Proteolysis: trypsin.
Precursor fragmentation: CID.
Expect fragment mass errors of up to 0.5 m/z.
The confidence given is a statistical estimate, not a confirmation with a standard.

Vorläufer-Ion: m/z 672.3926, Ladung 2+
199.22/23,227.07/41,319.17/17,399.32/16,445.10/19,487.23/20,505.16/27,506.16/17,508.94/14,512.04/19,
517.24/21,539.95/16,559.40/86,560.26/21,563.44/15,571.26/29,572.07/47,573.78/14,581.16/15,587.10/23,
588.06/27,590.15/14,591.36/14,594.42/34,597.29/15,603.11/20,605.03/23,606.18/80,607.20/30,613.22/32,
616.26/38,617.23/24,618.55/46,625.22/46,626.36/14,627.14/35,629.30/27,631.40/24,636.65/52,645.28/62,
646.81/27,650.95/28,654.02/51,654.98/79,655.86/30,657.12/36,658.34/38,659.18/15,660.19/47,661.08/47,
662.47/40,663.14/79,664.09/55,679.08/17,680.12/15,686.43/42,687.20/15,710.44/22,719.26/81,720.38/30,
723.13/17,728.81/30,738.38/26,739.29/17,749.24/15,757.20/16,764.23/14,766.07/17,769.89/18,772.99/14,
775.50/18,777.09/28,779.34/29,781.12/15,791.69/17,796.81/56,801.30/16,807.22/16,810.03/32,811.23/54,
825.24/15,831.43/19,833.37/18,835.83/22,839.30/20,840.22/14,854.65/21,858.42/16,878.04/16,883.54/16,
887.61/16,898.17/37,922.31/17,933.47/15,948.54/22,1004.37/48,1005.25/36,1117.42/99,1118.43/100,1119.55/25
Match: LILGDIITSVN[+0.9840]GK
P(correct): 0.95
Other candidates: none found
Modified residues: deamidation on N11 | Mass error: -0.1 ppm | Share of listed intensity explained: 26% | Measured neutral mass: 1342.771 Da | Residues whose order the peaks leave open: G4-D5, S9-V10, N11-K13
Fragment ions: 319.17: y3 | 505.16: y5 | 606.18: y6 | 719.26: y7 | 1004.37: y10 | 1117.42: y11 | 559.40: y11 2+ | 616.26: y12 2+ | 227.07: b2 | 512.04: b5 | 625.22: b6 | 738.38: b7 | 839.30: b8 | 663.14: p-H2O 2+ | 607.20: y6 13C | 626.36: b6 13C | 1005.25: y10 13C